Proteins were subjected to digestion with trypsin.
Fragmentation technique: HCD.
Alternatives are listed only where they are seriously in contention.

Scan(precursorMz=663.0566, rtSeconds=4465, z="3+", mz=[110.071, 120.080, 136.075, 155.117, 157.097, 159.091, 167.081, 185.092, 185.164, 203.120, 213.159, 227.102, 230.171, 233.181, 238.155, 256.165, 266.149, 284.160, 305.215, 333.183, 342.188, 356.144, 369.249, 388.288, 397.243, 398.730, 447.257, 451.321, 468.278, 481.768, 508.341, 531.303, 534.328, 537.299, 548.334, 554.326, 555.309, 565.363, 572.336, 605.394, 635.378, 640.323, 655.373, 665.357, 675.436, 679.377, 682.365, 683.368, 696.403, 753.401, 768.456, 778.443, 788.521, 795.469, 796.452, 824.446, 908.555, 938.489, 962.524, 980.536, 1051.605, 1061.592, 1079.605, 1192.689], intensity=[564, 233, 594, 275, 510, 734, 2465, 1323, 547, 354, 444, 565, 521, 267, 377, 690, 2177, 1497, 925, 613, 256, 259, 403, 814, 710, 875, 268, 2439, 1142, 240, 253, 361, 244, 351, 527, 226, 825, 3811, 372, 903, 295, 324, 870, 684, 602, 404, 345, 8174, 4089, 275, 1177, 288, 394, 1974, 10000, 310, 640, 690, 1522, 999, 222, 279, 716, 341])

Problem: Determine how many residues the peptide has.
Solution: Number of residues: 12.

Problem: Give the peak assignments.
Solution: y1+ +K[TMTpro] at 451.321; y2+ +N at 565.363; y3+ +M at 696.403; y4+ +V at 795.469; y5+ +L at 908.555; b1+ +[TMTpro]-Y at 468.278; b2+ +S at 555.309; b3+ +Q at 683.368; b4+ +I at 796.452; b6+ +PS at 980.536; b7+ +V at 1079.605; b8+ +L at 1192.689; y2-NH3+ at 548.334; y3-NH3+ at 679.377; b2-H2O+ at 537.299; b3-H2O+ at 665.357; b4-H2O+ at 778.443; b6-H2O+ at 962.524; b7-H2O+ at 1061.592; a3+ at 655.373; a4+ at 768.456; a7+ at 1051.605; int. PS-CO at 157.097; int. PS-H2O at 167.081; int. PS at 185.092; int. VL-CO at 185.164; int. VL at 213.159; int. PSV-H2O at 266.149; int. PSV at 284.160; int. IPSV at 397.243; Y immonium at 136.075; cleaved tag at 305.215

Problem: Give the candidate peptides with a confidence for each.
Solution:
#1 [TMTpro]-YSQIPSVLVMNK[TMTpro] - 99%

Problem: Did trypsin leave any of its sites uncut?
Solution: No missed sites.

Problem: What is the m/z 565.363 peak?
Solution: Ion: y2+. m/z: 565.363. Corresponds to the last 2 residues (NK), charge 1+.

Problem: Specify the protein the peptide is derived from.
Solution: GTPase Era, mitochondrial (ERAL1, O75616), residues 226 to 237.

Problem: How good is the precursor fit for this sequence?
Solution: Theoretical m/z 663.0562; mass error +0.5 ppm.